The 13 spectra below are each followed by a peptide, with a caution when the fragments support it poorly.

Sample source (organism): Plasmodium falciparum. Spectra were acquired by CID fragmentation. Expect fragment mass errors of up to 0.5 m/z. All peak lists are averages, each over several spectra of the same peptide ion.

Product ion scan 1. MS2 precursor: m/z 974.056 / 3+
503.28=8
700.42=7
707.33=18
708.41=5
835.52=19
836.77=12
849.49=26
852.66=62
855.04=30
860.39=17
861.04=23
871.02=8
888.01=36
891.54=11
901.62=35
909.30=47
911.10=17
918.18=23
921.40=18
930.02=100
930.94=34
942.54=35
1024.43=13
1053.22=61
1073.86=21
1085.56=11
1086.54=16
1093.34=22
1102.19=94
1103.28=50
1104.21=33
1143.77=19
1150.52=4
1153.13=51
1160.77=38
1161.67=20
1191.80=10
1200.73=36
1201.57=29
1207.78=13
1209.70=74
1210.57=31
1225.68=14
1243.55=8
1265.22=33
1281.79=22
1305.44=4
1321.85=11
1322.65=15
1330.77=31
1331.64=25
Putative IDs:
1. MENQNTGNDVNS[Phospho]GNSENAEKSEQSEK: low, 50%
2. MENQNTGNDVNSGNS[Phospho]ENAEKSEQSEK: very low, 30%
Too few site-determining ions to place the modification firmly.
Peak labels, taking the likeliest candidate: b4 503.28, b6-18 700.42, y6 707.33, y6+i 708.41, y7 835.52, y23^3 849.49, y15^2 852.66, y16-98^2 860.39, y16^2 909.30, b18-98^2 930.02, y19-98^2 1024.43, y20-98^2 1053.22, y19^2 1073.86, b10-18 1085.56, b10-17 1086.54, y20^2 or b21-98^2 1102.19, y22-98^2 1160.77, y22^2 1209.70, y24-98^2 1281.79, y24^2 1330.77

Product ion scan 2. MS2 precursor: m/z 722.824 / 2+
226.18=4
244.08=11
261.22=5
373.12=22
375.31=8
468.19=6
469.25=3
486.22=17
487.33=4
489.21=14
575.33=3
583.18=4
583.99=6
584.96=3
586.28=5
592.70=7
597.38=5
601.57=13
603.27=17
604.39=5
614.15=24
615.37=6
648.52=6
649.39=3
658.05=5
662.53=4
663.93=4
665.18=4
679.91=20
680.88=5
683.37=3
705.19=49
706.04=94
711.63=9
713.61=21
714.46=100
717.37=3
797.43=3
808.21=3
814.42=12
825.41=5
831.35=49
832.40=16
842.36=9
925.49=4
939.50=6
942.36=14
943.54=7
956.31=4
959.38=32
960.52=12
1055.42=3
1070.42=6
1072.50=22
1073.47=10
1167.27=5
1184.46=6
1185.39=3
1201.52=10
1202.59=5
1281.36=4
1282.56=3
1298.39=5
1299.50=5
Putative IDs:
1. NEELQNNNNNNK: very high, 99%
Cleavages seen: 10 of 11 | Taxon: Plasmodium falciparum
Peak labels: b2-18 226.18, b2 244.08, y2 261.22, b3 373.12, y3 375.31, b4-18 468.19, b4 486.22, b4+i 487.33, y4 489.21, b5-17 597.38, y10^2 601.57, y5 603.27, y5+i 604.39, b5 614.15, parent-18^2 713.61, y6 717.37, y7-17 or a7 814.42, b7-17 825.41, y7 831.35, y7+i 832.40, b7 842.36, b8-17 939.50, y8-17 942.36, y8-17+i 943.54, b8 956.31, y8 959.38, y8+i 960.52, y9-17 1055.42, b9 1070.42, y9 1072.50, y9+i 1073.47, b10 1184.46, b10+i 1185.39, y10 1201.52, y10+i 1202.59, b11 1298.39, b11+i 1299.50

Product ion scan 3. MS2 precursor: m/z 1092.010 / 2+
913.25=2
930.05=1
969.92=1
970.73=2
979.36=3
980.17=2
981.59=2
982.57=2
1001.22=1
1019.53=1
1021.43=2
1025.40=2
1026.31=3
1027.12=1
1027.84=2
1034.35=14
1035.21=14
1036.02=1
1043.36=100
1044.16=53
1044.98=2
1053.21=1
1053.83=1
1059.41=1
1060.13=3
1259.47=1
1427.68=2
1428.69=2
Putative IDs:
1. LLTSQDVS[Phospho]YDEARNLHNK: low, 45%
2. LLTS[Phospho]QDVSYDEARNLHNK: very low, 25%
3. LLT[Phospho]SQDVSYDEARNLHNK: very low, 20%
Too few site-determining ions to place the modification firmly.
Peak labels, taking the likeliest candidate: y16^2 979.36, y17^2 1035.21, parent-98^2 1043.36, y12-98 1427.68, y12-98+i 1428.69

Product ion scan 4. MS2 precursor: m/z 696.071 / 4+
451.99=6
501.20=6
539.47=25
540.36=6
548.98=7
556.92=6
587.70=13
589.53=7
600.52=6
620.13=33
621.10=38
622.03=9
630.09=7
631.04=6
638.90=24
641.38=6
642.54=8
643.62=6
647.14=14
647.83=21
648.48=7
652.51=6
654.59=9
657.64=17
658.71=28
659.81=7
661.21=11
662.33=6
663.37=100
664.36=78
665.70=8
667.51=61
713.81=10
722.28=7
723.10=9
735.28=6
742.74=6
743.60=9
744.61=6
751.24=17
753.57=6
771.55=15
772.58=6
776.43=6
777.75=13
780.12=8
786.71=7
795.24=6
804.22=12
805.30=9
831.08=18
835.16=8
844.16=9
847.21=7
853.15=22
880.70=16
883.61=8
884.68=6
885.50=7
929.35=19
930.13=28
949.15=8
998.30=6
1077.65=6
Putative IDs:
1. KKLSNDTDNNS[Phospho]EDYPNDSYILKK: low, 40%
2. KKLS[Phospho]NDTDNNSEDYPNDSYILKK: very low, 35%
3. KKLSNDT[Phospho]DNNSEDYPNDSYILKK: very low, 25%
Too few site-determining ions to place the modification firmly.
Peak labels, taking the likeliest candidate: y9^2 539.47, b11-98^2 600.52, y10^2 621.10, b12^2 713.81, b13-98^2 722.28, y6 751.24, b13^2 771.55, b14^2 853.15, y14^2 883.61, y9 1077.65

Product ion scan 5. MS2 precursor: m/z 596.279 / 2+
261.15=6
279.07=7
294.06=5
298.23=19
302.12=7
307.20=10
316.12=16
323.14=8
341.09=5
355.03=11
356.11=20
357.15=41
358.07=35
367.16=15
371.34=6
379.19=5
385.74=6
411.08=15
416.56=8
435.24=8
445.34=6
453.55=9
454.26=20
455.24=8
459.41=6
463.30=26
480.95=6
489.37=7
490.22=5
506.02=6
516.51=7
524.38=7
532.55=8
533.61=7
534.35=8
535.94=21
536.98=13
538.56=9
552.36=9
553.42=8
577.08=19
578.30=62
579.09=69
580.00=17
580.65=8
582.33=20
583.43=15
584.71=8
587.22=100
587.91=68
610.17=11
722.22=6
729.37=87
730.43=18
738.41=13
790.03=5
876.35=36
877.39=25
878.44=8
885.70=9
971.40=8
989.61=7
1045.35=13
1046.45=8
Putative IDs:
1. DSLFFQFC[Carbamidomethyl]K: very high, 99%
Cleavages seen: 7 of 8
Peak labels: b3-18 298.23, y2 307.20, b3 316.12, a4 435.24, b4-18 445.34, y3 454.26, y3+i 455.24, b4 463.30, y4 582.33, parent-18^2 587.22, b5 610.17, y5 729.37, y5+i 730.43, b6 738.41, y6 876.35, y6+i 877.39, y7 989.61, b8 1045.35, b8+i 1046.45

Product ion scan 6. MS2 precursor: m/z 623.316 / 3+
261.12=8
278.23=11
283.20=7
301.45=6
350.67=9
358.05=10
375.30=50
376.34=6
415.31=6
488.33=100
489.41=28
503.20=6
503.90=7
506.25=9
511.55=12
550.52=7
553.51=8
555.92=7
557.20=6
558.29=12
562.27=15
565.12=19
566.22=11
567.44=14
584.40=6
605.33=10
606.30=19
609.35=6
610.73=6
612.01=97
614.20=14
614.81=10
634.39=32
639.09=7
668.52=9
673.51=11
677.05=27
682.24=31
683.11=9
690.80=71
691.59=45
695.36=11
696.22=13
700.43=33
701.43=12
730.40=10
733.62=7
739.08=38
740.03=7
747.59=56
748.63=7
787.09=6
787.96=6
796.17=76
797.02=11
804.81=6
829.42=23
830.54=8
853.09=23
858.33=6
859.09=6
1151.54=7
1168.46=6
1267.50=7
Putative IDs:
1. YNNSIHYFEVLLNNK: very high, 99%
Cleavages seen: 10 of 14
Peak labels: y2 261.12, b2 278.23, y5^2 301.45, y6^2 350.67, y3 375.30, y3+i 376.34, y7^2 415.31, y4 488.33, y4+i 489.41, y5-17 584.40, b10^2 634.39, y10^2 639.09, b11^2 690.80, y11^2 695.36, y6 700.43, y6+i 701.43, y12^2 739.08, b12^2 747.59, y13-18^2 787.09, y13^2 796.17, y7 829.42, y7+i 830.54, b9-17 1151.54, b9 1168.46, b10 1267.50

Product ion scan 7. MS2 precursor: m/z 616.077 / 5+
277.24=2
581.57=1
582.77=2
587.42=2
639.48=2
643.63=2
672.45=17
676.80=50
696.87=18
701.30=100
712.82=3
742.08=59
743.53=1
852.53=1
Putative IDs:
1. IYDEEQDDKHKDNFHNKNS[Phospho]VDLHR: moderate, 80%
2. IY[Phospho]DEEQDDKHKDNFHNKNSVDLHR: very low, 5%
Too few site-determining ions to place the modification firmly.
Peak labels, taking the likeliest candidate: b2 277.24, y5 639.48, b11^2 701.30

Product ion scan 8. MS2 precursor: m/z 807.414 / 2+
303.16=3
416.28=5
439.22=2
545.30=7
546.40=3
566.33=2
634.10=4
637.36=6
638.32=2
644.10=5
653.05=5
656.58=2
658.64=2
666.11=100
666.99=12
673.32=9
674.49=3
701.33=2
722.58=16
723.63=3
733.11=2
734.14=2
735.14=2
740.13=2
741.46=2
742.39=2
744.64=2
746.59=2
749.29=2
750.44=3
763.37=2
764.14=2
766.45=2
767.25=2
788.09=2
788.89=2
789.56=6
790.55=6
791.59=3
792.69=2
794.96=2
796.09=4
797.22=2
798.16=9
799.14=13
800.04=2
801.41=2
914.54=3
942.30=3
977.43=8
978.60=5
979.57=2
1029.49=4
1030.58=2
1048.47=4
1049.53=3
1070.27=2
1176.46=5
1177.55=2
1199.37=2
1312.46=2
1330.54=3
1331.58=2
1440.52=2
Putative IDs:
1. AVLPGGAAPEM[Oxidation]ELSQK: high, 90%
Cleavages seen: 5 of 15
Peak labels: b8 637.36, b8+i 638.32, y13^2 666.11, y14^2 722.58, parent-18^2 798.16, y8 977.43, y8+i 978.60, y9 1048.47, y9+i 1049.53, y11 1176.46, y11+i 1177.55, y13 1330.54, y13+i 1331.58

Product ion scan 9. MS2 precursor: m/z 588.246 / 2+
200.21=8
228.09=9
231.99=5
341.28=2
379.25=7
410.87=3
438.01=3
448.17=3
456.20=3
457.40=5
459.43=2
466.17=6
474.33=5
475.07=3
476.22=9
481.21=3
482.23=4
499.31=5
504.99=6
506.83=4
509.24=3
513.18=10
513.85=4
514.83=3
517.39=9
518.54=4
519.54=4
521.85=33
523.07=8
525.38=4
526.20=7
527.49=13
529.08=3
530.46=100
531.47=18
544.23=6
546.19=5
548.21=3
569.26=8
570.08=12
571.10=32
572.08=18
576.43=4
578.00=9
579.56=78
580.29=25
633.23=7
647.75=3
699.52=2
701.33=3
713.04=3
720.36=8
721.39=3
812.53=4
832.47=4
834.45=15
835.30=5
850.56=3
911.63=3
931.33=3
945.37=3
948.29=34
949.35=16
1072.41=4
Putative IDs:
1. NLNNSSS[Phospho]FGR: moderate, 75%
2. NLNNSS[Phospho]SFGR: very low, 25%
Too few site-determining ions to place the modification firmly.
Peak labels, taking the likeliest candidate: a2 200.21, b2 228.09, y3 379.25, y4-98 448.17, b4 456.20, b5-18 525.38, b5-17 526.20, y4 546.19, parent-18^2 579.56, y5 633.23, y6 720.36, y6+i 721.39, y7 834.45, y7+i 835.30, y8-98 850.56, y8-17 931.33, y8 948.29, y8+i 949.35

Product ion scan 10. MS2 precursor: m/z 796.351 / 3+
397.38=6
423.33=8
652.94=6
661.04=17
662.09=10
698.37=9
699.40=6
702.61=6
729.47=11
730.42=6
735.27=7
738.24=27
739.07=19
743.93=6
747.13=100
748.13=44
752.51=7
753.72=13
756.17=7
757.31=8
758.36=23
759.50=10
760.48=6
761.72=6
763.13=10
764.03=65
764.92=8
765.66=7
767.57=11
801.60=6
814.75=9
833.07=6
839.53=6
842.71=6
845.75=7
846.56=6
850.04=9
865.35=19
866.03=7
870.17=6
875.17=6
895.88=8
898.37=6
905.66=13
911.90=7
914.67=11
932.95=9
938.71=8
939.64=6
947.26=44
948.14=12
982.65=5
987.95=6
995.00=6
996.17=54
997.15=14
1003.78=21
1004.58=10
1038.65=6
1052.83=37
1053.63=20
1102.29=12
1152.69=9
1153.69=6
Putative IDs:
1. SPVLYENNNIENVS[Phospho]DDDKNK: high, 90%
Cleavages seen: 6 of 19
Peak labels: b4 397.38, parent-98^3 764.03, y19^3 767.57, y14^2 850.04, y15-98^2 865.35, y15^2 914.67, y16-98^2 947.26, y16^2 996.17, y17^2 1052.83, y18^2 1102.29

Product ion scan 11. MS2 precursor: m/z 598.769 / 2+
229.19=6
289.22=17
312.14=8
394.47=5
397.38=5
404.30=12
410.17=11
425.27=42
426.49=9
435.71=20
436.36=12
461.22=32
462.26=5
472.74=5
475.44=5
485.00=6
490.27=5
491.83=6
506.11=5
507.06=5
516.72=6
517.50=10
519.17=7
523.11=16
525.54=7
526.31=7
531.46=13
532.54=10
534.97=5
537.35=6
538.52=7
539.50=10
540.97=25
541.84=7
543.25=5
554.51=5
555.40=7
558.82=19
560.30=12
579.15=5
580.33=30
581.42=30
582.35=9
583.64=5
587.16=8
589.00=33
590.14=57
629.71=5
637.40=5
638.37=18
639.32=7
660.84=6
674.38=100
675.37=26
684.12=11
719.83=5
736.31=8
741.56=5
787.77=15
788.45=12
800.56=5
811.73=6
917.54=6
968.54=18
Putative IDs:
1. DLT[Phospho]INVGDNR: very high, 99%
Cleavages seen: 7 of 9
Peak labels: b2 229.19, y2 289.22, b3-98 312.14, y3 404.30, b3 410.17, b4-98 425.27, y4 461.22, y4+i 462.26, y5-17 543.25, y5 560.30, parent-18^2 590.14, b5 637.40, b6-98 638.37, b6-98+i 639.32, y6 674.38, y6+i 675.37, b6 736.31, y8 968.54

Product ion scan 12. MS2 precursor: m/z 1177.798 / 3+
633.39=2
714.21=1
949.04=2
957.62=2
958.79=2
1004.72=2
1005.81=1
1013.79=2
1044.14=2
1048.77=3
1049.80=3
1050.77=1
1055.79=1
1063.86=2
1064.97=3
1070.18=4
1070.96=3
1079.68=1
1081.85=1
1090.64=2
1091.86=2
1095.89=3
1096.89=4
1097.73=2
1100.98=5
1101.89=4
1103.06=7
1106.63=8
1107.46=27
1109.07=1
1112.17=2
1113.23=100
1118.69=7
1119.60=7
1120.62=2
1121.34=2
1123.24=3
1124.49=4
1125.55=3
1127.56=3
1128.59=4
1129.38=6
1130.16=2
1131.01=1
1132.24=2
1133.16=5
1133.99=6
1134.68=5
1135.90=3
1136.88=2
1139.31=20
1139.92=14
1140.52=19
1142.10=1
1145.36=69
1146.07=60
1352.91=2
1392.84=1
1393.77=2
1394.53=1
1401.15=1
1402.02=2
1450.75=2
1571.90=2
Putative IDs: unassigned

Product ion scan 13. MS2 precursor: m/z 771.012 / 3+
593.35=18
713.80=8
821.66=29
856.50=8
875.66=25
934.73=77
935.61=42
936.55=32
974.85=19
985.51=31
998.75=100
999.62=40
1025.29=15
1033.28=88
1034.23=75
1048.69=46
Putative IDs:
1. VFVDS[Phospho]KSEKC[Carbamidomethyl]DDDIFLDAK: low, 50%
2. VFVDSKS[Phospho]EKC[Carbamidomethyl]DDDIFLDAK: low, 40%
Too few site-determining ions to place the modification firmly.
Peak labels, taking the likeliest candidate: y5 593.35, y7 821.66, y16-98^2 934.73, y16-18^2 or y16-17^2 974.85, b17-98^2 998.75, y17^2 1033.28